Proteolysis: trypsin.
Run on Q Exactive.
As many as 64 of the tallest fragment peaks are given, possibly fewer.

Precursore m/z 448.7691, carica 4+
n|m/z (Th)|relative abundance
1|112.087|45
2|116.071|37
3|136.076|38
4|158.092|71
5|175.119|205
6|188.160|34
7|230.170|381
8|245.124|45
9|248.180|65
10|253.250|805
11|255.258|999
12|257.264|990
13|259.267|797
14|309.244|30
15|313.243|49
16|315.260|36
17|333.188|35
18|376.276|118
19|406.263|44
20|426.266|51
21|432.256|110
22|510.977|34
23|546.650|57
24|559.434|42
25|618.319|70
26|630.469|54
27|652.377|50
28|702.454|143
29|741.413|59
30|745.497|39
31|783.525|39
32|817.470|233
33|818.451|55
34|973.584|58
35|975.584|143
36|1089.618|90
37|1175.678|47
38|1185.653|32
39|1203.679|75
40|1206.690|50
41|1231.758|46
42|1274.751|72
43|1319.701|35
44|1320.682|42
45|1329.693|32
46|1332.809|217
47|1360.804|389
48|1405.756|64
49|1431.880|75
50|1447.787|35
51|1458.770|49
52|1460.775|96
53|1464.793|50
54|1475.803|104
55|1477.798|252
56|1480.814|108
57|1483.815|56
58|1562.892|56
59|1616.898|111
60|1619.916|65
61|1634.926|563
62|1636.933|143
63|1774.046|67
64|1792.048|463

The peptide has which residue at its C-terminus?
Arginine (R)

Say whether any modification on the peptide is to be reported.
Yes. The peptide carries the following: a TMT 6/10/11-plex tag on the N-terminus, a TMT 6/10/11-plex tag on K1 and a TMT 6/10/11-plex tag on K4.

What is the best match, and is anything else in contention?
(+229.16)-K(+229.16)DDK(+229.16)GEVASR
Assignment confidence: 99%

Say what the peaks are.
112.09 is imm(R-NH3), 158.09 is y1-NH3, 175.12 is y1, 230.17 is cleaved tag, 245.12 is y2-NH3, 333.19 is y3, 432.26 is y4, 510.98 is b8(3+), 559.43 is a1, 618.32 is y6, 702.45 is b2, 975.58 is y7, 1231.76 is b5, 1332.81 is a6, 1360.80 is b6, 1792.05 is p